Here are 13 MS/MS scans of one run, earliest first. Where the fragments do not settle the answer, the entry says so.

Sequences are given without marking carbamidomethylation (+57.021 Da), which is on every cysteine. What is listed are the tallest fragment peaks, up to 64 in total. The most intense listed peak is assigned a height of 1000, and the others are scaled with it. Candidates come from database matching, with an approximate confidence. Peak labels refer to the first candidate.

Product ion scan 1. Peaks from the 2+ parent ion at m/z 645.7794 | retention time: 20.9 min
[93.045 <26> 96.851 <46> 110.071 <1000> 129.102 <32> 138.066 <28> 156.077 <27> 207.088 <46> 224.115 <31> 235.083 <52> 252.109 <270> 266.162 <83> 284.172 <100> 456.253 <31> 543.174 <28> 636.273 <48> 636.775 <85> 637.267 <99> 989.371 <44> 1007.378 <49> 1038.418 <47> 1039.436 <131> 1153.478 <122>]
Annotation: no ion series assigned
What it could be: not identified

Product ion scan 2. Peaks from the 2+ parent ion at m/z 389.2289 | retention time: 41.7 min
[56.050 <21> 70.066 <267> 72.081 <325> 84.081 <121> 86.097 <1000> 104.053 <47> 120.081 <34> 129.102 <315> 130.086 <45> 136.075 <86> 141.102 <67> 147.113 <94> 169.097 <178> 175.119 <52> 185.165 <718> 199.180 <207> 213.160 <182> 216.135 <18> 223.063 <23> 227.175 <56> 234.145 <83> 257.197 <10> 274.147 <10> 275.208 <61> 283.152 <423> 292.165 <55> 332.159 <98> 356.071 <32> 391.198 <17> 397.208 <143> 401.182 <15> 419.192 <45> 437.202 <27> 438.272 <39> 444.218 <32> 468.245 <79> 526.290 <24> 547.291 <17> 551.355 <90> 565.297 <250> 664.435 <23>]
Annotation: 70.066 imm. P; 72.081 imm. V; 84.081 imm. K-NH3; 86.097 imm. L/I; 129.102 y1-H2O; 130.086 y1-NH3; 136.075 imm. Y; 141.102 internal PA-CO; 147.113 y1; 169.097 internal PA; 185.165 a2; 213.160 b2; 216.135 y2-H2O; 234.145 y2; 274.147 y5-H2O^2+; 283.152 y5^2+; 332.159 internal PAY; 397.208 y3; 419.192 internal PAYS; 468.245 y4; 547.291 y5-H2O; 565.297 y5
What it could be:
  LVPAYSK (probable)
Matched intensity: 84%
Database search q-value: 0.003
Residues the ladder does not order: L1-V2

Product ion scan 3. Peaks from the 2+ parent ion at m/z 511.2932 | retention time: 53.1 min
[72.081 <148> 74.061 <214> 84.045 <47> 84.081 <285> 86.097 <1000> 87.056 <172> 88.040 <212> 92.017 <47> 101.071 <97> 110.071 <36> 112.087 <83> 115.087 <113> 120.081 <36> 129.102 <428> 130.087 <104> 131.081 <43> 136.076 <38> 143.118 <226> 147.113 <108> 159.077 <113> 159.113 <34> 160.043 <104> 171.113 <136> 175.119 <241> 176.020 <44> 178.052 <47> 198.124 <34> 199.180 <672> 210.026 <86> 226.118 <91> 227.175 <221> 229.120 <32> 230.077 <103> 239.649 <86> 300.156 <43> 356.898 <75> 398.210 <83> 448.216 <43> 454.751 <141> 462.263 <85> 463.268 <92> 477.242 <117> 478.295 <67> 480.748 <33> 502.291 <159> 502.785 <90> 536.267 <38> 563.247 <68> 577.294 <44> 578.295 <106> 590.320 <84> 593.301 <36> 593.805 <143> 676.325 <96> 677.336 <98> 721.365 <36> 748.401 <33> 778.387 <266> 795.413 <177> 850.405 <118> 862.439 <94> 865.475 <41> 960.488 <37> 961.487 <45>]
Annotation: 74.061 imm. T; 84.045 imm. E-H2O; 86.097 imm. L/I; 112.087 imm. R-NH3; 120.081 imm. F; 175.119 y1; 199.180 a2; 227.175 b2; 398.210 y6^2+; 454.751 y7^2+; 478.295 y3; 502.291 p-H2O^2+; 502.785 p-NH3^2+; 677.336 y5-NH3; 778.387 y6-NH3; 795.413 y6
What it could be:
  LITSERFR (uncertain)

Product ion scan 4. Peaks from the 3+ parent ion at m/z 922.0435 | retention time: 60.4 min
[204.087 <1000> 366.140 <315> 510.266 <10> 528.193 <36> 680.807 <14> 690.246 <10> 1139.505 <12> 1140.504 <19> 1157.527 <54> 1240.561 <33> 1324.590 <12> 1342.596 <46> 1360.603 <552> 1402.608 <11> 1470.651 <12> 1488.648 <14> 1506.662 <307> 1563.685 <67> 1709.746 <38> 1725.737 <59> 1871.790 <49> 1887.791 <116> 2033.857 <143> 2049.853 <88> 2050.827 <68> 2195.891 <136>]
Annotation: no ion series assigned
What it could be: no reliable match

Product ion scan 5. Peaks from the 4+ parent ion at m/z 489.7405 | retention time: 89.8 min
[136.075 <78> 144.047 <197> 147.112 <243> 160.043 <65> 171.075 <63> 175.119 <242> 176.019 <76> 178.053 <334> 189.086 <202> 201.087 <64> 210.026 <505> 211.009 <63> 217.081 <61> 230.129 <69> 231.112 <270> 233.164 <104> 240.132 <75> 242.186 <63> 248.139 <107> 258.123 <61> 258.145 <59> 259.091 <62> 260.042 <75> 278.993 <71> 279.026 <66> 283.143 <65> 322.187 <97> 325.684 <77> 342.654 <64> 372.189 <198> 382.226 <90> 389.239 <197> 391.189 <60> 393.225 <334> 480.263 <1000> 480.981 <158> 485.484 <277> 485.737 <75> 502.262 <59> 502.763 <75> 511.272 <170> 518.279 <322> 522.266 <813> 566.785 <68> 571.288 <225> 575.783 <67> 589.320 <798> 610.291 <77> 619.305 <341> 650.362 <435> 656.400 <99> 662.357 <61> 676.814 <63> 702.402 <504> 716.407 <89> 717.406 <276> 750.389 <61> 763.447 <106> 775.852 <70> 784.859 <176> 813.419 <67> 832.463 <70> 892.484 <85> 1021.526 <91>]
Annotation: no ion series assigned
What it could be: no reliable match

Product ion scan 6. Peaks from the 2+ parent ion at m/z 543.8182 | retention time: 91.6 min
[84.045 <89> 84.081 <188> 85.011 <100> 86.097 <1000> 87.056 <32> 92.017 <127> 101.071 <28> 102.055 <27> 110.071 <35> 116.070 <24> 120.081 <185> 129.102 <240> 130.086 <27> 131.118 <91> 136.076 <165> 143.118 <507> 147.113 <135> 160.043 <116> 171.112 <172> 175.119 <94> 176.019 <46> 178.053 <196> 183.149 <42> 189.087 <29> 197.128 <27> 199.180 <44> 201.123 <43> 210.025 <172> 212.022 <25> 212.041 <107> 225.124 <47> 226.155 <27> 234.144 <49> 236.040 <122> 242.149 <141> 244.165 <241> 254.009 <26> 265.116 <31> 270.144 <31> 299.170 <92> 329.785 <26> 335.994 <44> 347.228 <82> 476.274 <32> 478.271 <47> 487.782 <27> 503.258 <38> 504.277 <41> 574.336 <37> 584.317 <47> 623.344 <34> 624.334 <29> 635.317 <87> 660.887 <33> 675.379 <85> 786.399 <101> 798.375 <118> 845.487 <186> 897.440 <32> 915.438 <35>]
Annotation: 84.045 imm. Q-NH3; 84.081 imm. K-NH3; 86.097 imm. L/I; 101.071 imm. Q; 120.081 imm. F; 129.102 y1-H2O; 130.086 y1-NH3; 147.113 y1; 225.124 b2-NH3; 226.155 y2-H2O; 242.149 b2; 244.165 y2; 299.170 b3; 675.379 y7; 845.487 y9
What it could be:
  IQGIGAGFVPK (favoured)

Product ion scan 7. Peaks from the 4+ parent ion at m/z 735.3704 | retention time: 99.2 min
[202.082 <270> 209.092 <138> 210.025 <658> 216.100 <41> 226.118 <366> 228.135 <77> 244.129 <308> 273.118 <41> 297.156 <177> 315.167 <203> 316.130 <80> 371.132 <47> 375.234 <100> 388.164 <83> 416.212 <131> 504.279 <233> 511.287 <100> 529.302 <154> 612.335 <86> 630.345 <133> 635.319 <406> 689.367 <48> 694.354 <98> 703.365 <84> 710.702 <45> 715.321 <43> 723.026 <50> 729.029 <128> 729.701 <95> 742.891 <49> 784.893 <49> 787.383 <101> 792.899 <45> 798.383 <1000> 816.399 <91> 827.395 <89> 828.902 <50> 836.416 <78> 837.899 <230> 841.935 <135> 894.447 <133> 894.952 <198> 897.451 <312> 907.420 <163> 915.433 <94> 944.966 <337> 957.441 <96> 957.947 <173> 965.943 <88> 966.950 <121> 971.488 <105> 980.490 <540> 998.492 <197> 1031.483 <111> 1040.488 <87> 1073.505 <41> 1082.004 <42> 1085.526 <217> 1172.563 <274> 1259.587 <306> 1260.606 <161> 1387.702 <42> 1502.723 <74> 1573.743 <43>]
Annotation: no ion series assigned
What it could be: no reliable match

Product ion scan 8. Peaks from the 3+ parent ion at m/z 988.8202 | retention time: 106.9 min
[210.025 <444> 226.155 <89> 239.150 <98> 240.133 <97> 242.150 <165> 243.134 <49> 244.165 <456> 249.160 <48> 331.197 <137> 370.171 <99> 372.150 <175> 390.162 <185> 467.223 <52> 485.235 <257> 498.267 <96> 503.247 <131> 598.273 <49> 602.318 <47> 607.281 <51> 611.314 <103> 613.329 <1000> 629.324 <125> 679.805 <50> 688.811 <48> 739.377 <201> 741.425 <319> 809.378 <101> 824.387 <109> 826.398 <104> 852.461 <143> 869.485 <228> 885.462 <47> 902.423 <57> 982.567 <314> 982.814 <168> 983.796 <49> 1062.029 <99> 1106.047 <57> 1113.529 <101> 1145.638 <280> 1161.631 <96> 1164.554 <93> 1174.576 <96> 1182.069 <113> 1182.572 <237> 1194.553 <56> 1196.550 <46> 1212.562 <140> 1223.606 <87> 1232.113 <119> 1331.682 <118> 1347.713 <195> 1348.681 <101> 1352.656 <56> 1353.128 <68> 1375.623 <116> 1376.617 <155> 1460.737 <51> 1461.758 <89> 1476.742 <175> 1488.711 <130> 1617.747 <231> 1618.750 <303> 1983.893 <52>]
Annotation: no ion series assigned
What it could be: none found

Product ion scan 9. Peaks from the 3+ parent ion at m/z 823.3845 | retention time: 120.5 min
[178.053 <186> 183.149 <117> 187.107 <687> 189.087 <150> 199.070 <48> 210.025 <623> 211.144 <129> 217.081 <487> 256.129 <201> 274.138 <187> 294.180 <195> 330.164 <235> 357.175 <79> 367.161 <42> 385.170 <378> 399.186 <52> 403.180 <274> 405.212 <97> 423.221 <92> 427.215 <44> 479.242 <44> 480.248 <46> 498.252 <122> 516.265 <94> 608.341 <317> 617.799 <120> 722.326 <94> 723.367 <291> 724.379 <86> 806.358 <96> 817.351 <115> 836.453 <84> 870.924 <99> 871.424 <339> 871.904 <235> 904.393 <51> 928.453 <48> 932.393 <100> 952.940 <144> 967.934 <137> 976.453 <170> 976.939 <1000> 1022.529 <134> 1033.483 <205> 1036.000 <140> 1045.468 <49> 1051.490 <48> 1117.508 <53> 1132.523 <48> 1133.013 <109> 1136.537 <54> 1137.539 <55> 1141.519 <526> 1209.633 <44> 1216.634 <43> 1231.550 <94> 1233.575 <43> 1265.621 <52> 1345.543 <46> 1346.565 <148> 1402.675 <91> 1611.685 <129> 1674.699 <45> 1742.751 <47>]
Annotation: no ion series assigned
What it could be: unassigned

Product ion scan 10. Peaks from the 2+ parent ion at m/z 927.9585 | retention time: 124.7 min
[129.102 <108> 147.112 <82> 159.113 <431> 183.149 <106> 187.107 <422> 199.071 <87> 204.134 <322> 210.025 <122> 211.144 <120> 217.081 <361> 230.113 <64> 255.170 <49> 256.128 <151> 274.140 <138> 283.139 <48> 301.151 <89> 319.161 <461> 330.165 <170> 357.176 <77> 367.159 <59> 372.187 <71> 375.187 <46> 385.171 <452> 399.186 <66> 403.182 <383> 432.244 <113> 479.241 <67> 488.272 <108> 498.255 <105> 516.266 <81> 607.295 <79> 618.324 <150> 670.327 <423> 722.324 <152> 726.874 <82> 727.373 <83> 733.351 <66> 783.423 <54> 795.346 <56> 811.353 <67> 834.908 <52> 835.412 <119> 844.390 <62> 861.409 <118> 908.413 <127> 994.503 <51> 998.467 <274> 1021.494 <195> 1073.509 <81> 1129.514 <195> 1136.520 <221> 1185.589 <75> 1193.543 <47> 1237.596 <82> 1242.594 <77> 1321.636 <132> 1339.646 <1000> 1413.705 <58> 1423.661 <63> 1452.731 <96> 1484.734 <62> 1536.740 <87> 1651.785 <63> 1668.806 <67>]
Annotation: no ion series assigned
What it could be: no reliable match

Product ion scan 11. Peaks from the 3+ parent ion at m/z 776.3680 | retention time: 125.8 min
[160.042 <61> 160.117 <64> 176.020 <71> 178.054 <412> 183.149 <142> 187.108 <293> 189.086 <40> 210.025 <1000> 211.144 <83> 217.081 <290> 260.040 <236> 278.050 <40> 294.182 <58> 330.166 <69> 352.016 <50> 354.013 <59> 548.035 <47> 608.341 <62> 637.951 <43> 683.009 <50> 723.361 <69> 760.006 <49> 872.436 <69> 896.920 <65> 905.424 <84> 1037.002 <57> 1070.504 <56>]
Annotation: no ion series assigned
What it could be: unassigned

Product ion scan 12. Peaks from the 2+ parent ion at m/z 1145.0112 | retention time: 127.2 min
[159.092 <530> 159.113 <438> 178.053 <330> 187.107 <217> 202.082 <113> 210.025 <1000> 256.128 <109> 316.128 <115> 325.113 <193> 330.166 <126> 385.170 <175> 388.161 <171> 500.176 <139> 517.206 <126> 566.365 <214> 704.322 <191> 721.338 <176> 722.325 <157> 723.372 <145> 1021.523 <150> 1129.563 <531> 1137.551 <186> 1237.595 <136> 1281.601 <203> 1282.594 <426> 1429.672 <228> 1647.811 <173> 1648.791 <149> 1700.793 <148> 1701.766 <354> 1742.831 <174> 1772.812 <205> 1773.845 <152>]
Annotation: no ion series assigned
What it could be: unassigned

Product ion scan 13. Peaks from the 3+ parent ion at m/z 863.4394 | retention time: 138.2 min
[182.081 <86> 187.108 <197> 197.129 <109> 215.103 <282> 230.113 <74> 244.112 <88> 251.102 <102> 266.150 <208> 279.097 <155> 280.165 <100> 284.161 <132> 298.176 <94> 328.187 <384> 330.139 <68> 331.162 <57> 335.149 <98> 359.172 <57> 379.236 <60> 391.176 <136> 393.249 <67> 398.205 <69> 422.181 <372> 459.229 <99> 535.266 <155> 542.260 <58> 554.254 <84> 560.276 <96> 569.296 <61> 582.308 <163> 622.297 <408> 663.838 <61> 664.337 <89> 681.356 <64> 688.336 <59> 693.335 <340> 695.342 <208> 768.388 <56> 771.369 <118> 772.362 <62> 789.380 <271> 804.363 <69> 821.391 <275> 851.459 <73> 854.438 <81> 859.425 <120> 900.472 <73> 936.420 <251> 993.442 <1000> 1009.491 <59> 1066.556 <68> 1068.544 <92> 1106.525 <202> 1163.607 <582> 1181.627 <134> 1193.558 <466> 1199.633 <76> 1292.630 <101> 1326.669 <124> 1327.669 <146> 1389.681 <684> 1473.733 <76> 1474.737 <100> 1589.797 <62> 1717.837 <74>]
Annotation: no ion series assigned
What it could be: unidentified

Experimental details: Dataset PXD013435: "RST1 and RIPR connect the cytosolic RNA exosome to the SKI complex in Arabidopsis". The analysed material came from Arabidopsis thaliana. Co-immunoprecipitation proteomics in Arabidopsis flower buds to identify partners of the cytosolic RNA exosome. GFP-tagged RST1, RIPR, RRP41, RRP45B/CER7 and RRP45A were used as baits, compared with control IPs (wild type or free GFP with anti-GFP antibodies, and anti-HA IPs). Proteolytic enzyme: trypsin. Data acquired on Q Exactive.